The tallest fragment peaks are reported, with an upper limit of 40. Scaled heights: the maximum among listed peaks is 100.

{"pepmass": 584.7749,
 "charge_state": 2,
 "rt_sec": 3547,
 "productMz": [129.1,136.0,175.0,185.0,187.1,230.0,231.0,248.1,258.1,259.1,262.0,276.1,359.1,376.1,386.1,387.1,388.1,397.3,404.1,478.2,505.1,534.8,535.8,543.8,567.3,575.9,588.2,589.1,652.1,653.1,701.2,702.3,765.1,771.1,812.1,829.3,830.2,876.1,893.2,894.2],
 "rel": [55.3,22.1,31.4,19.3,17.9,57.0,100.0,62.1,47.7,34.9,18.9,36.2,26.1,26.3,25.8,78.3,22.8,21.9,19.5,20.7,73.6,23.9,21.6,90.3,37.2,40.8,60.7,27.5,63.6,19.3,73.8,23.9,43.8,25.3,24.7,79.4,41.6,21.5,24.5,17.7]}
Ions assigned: y1 at 175.0 | y2 at 262.0 | y4 at 505.1 | y5 at 652.1 | y6 at 765.1 | y7 at 893.2 | b2 at 276.1 | b3 at 404.1 | y3-NH3 at 359.1 | b2-H2O at 258.1 | b3-H2O at 386.1 | b3-NH3 at 387.1 | a2 at 248.1 | y3 or a3 at 376.1 | prec-H2O²⁺ at 575.9 | b3-NH3 isotope at 388.1 | y5 isotope at 653.1 | y7 isotope at 894.2
Assignment: QFQLM[Oxidation]ENSR
Confidence in the match: 99%
Modified residues: oxidation on M5 | Molecular formula: C48H77N15O17S | Error: +0.8 ppm | Matched intensity: 43% | Bond coverage: 6 of 8 | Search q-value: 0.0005

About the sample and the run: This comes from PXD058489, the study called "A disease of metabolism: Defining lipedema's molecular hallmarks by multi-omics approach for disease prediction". The sample was prepared from Homo sapiens. Sample conditions: run type: fraction series; material: subcutaneous adipose tissue; fraction: gel slice 1. The protease used was trypsin. Instrument of acquisition: Orbitrap Fusion Lumos. Fragments were measured at unit resolution, so match them within 0.5 m/z.